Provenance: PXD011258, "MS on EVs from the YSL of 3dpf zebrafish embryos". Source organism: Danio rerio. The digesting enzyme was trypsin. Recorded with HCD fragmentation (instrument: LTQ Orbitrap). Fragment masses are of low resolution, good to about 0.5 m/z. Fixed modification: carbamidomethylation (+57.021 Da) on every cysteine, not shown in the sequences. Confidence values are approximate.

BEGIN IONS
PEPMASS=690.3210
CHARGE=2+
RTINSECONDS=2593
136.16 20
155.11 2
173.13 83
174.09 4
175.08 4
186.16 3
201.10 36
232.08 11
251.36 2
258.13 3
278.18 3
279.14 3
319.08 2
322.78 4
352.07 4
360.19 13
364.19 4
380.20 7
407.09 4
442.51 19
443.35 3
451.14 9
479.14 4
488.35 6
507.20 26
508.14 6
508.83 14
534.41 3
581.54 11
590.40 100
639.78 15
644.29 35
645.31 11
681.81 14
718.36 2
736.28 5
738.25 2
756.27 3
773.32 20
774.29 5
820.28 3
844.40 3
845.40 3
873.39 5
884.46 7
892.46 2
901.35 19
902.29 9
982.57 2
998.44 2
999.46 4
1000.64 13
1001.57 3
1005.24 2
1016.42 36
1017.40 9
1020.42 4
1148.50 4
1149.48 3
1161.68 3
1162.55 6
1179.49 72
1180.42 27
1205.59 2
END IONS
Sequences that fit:
#1 TVYDQEHFQGR (confident, 99%)
Mods: none; Cleavages seen: 10 of 10; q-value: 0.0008; Organism: Danio rerio; Order not shown by the fragments: none
Peaks accounted for: y9^2 590.40, a2 173.13, y9 1179.49, y8 1016.42, b2 201.10, y5 644.29, y9 M+1 1180.42, y4 507.20, y6 773.32, Y immonium 136.16, y7 901.35, y10^2 639.78, y8^2 508.83, y3 360.19, y5 M+1 645.31, y2 232.08, y8 M+1 1017.40, a4 or y7^2 451.14, y7 M+1 902.29, y7-NH3 884.46, y4 M+1 508.14, y9-NH3 1162.55, b6 736.28, y6 M+1 774.29, b7 873.39, y5^2 322.78, y8-NH3 999.46, b4 479.14, b3 364.19, b9 1148.50, y1 175.08, b8 1020.42, b9 M+1 1149.48, y6-NH3 756.27, b6-H2O 718.36, b10 1205.59, y8-H2O 998.44